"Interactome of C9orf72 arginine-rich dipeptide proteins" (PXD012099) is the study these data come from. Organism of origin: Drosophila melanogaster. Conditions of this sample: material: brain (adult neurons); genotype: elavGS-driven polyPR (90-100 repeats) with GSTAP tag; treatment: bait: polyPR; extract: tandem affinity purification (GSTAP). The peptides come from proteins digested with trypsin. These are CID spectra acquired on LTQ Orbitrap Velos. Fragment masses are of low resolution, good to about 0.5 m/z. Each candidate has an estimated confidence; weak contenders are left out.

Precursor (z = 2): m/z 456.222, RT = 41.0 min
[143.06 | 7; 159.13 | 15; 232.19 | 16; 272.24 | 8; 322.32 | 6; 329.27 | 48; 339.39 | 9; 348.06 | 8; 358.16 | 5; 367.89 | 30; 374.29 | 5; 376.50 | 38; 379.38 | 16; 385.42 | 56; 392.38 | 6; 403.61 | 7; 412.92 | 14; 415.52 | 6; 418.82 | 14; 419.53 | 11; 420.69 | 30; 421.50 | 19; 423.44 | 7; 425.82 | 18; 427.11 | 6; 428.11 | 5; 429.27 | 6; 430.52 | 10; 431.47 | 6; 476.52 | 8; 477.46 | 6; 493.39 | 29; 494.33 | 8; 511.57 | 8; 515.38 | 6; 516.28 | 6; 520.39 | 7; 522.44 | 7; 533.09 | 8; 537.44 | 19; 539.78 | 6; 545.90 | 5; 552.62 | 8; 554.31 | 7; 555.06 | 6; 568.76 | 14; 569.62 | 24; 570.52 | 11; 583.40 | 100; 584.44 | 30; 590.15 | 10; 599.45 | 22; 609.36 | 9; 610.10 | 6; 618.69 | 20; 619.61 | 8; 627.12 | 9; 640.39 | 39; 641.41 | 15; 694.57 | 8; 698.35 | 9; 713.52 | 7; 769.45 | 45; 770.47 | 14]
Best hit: no confident match
Precursor neutral mass: 910.429 Da